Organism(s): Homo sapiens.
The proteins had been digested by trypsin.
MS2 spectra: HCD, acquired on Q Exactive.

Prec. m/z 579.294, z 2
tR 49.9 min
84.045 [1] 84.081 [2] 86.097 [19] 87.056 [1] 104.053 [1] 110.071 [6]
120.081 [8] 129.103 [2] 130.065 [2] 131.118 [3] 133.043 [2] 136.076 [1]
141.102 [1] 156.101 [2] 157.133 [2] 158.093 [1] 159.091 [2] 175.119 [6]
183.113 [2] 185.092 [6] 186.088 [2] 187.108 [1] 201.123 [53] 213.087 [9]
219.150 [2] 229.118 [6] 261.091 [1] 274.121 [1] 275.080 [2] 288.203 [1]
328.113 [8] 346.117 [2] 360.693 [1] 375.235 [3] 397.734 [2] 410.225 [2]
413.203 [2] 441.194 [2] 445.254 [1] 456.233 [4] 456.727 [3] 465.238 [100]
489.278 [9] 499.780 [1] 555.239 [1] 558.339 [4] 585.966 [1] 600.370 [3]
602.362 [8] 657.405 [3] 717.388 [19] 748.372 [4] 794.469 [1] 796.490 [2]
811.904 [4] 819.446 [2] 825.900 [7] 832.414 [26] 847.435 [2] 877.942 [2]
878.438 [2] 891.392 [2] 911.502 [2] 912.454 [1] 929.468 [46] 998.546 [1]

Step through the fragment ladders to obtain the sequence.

In neutral form, the 2+ precursor at m/z 579.294 has a mass of 1156.573 Da.

y series | from C-terminus | start H2O + H+ (19.018):
y1 175.119: +156.101 = R
y2 288.203: +113.084 = L/I
y3 375.235: +87.032 = S
y4 489.278: +114.043 = N
y5 602.362: +113.084 = L/I
y6 717.388: +115.026 = D
y7 832.414: +115.026 = D
y8 929.468: +97.054 = P
How far from the last y ion to MH+? 228.11 = perhaps D + L/I, or E + V, or M + P (order unknown)

b series, reading in from the N-terminus, initial value a proton (1.007):
b2 229.118: +228.111 = perhaps D + L/I, or E + V, or M + P (order unknown)
b4 441.194: +212.076 = perhaps D + P (order unknown)

Reading, N- to C-terminus: <gap 228.111>PDDLNSLR (unresolved stretches are given as masses). Leu and Ile weigh the same, so both are written L.

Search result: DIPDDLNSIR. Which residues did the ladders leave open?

228.111: DI, 228.111 by calculation
The peptide's calculated mass is 1156.572 Da.

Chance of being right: 99%
Labelled peaks: [(175.119, "y1"), (288.203, "y2"), (375.235, "y3"), (489.278, "y4"), (602.362, "y5"), (717.388, "y6"), (832.414, "y7"), (929.468, "y8"), (465.238, "y8^2"), (229.118, "b2"), (441.194, "b4"), (158.093, "y1-NH3"), (456.233, "y8-H2O^2"), (456.727, "y8-NH3^2"), (201.123, "a2"), (413.203, "a4"), (185.092, "internal PD-CO"), (213.087, "internal PD"), (328.113, "internal PDD"), (555.239, "internal PDDLN"), (86.097, "imm. L/I"), (87.056, "imm. N")]